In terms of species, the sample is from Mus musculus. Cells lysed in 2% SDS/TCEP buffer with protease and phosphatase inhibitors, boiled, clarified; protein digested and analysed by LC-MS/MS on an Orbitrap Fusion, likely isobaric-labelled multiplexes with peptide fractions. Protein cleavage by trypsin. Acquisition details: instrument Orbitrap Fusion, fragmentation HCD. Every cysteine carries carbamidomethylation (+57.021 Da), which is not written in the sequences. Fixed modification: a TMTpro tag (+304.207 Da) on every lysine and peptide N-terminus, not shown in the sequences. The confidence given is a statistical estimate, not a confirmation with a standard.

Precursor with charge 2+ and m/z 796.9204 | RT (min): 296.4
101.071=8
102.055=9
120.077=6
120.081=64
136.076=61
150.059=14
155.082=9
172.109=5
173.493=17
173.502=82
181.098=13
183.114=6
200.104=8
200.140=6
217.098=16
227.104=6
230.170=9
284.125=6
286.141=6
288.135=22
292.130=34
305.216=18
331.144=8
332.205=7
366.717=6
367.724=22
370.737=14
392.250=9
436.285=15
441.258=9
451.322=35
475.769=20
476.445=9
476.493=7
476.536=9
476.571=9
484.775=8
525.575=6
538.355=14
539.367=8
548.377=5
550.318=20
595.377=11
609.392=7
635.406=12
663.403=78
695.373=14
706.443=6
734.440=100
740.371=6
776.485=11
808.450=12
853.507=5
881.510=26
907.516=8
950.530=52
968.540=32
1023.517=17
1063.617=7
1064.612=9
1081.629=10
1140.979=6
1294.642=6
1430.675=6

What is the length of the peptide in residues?
A total of 12 residues.

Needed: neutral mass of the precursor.
The neutral mass is 1591.826 Da, from (m/z − 1.00728) × 2.

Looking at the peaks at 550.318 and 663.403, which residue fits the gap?
The peaks are 113.085 apart, matching leucine or isoleucine (L/I) with residue mass 113.084.

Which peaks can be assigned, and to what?
y1 +M 150.059 | b1 +S 392.250 | b3 +TG 550.318 | b4 +L 663.403 | b5 +A 734.440 | b6 +F 881.510 | b7 +S 968.540 | b8 +L 1081.629 | y3-H2O 331.144 | b7-H2O 950.530 | b8-H2O 1063.617 | a4 635.406 | a5 706.443 | int. QA-CO 172.109 | int. QA 200.104 | int. YQ 292.130 | immonium Q 101.071 | immonium F 120.081 | immonium Y 136.076 | tag ion 305.216 | b8-H2O+i 1064.612

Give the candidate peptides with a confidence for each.
STGLAFSLYQAM [very high, 99%]

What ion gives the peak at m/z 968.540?
It is b7 at m/z 968.540: the first 7 residues (STGLAFS), charge 1+.

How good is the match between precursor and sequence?
Since the calculated m/z is 796.9193, the error works out to +1.4 ppm.